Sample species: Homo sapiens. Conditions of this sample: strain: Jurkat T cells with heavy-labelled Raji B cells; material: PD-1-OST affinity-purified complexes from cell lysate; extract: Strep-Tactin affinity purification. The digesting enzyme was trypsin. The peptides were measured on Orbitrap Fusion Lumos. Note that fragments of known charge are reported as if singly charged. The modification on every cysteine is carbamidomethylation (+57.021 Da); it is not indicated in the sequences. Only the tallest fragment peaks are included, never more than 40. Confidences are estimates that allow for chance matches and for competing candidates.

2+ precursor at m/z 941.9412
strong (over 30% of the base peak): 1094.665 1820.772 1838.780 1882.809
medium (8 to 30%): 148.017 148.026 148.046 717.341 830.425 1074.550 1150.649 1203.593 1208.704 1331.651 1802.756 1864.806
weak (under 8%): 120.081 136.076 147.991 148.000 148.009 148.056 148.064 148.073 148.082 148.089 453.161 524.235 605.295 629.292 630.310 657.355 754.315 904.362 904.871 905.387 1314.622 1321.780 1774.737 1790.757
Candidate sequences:
- YSSDVQEMILSSATADR[+10.0083] (90%)
Error: +1.3 ppm | Matched intensity: 17% | Bond coverage: 7 of 16 | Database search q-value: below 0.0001 | Organism: Homo sapiens | Precursor neutral mass: 1881.868 Da
Annotated peaks:
- 136.076: immonium Y
- 453.161: b(4)
- 630.310: y(6)
- 717.341: y(7)
- 830.425: y(8)
- 1074.550: y(10)
- 1203.593: y(11)
- 1314.622: y(12)-NH3
- 1331.651: y(12)